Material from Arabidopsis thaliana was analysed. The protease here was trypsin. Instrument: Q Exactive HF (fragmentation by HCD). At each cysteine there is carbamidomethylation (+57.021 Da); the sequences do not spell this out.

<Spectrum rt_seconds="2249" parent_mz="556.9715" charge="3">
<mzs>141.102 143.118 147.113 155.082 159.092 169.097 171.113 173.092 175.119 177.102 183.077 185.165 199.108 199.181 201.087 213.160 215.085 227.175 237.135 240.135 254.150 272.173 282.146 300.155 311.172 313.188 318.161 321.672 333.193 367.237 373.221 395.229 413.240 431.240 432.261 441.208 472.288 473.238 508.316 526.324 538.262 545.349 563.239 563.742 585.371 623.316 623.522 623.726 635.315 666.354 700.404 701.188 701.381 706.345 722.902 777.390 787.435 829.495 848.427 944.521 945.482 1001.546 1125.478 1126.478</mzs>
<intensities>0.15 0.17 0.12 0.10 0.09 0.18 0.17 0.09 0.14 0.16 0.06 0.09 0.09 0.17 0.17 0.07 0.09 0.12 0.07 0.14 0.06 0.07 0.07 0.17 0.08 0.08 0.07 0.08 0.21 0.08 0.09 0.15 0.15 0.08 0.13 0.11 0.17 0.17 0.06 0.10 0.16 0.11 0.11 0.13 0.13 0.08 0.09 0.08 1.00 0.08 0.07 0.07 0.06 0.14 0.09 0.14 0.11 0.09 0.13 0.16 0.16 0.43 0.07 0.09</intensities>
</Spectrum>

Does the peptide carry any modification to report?
None.

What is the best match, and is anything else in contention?
EAVILPTPAAAPPHVGE (secure)

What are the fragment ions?
173.092 a2, 183.077 b2-18, 201.087 b2, 240.135 internal-PAA, 282.146 b3-18, 300.155 b3, 311.172 internal-PAAA, 318.161 y6(2+), 395.229 b4-18, 413.240 b4, 431.240 internal-PPHV, 441.208 y4, 473.238 y10(2+), 508.316 b5-18, 526.324 b5, 538.262 y5, 635.315 y6, 777.390 y8, 848.427 y9, 945.482 y10

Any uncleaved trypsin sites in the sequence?
Zero missed sites.

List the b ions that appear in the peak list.
b2, b3, b4 and b5.

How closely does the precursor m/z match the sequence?
Computed m/z 556.9700, giving +2.6 ppm error.

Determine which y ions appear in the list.
y4, y5, y6, y8, y9 and y10.